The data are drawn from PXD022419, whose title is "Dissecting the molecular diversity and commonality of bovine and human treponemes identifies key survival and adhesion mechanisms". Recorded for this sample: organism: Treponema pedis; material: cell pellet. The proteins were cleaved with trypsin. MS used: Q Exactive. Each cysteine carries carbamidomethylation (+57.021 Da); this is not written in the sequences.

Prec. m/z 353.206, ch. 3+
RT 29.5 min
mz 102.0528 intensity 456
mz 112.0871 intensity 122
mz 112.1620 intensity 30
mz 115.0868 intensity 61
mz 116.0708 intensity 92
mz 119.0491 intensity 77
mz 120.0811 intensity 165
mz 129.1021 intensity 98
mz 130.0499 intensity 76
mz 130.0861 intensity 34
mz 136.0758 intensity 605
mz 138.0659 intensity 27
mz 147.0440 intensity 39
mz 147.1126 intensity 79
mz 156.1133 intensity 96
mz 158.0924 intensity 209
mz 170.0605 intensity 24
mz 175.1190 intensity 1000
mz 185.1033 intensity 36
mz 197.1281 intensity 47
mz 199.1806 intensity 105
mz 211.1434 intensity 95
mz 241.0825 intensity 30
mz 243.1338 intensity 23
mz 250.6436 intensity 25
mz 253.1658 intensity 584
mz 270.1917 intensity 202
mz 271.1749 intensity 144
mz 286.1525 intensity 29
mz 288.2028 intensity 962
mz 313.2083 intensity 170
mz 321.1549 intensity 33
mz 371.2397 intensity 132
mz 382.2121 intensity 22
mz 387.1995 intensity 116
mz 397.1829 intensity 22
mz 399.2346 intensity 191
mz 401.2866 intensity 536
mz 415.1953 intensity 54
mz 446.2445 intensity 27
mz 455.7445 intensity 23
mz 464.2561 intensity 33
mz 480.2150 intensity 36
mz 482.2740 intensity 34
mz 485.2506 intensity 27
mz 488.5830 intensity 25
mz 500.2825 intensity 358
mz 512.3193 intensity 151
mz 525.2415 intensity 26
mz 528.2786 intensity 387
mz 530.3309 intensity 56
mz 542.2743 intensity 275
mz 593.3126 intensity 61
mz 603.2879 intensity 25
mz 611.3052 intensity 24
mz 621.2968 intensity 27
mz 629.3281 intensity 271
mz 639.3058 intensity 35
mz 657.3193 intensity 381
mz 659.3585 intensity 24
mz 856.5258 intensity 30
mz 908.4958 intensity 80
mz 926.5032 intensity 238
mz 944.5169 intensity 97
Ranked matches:
1) LREEELLR (0.50)
2) LREEELIR (0.50)
The sequence fits with Ile and with Leu.
Precursor neutral mass: 1056.596 Da
Peak assignments (top candidate):
| m/z | ion |
|---|---|
| 175.1190 | y1 |
| 288.2028 | y2 |
| 401.2866 | y3 |
| 530.3309 | y4 |
| 944.5169 | y7 |
| 270.1917 | b2 |
| 399.2346 | b3 |
| 528.2786 | b4 |
| 657.3193 | b5 |
| 158.0924 | y1-NH3 |
| 271.1749 | y2-NH3 |
| 512.3193 | y4-H2O |
| 926.5032 | y7-H2O |
| 253.1658 | b2-NH3 |
| 382.2121 | b3-NH3 |
| 639.3058 | b5-H2O |
| 371.2397 | a3 |
| 500.2825 | a4 |
| 629.3281 | a5 |
| 243.1338 | int(EL) |
| 286.1525 | int(RE) |
| 397.1829 | int(REE-H2O) |
| 415.1953 | int(REE) |
| 112.0871 | imm. R-NH3 |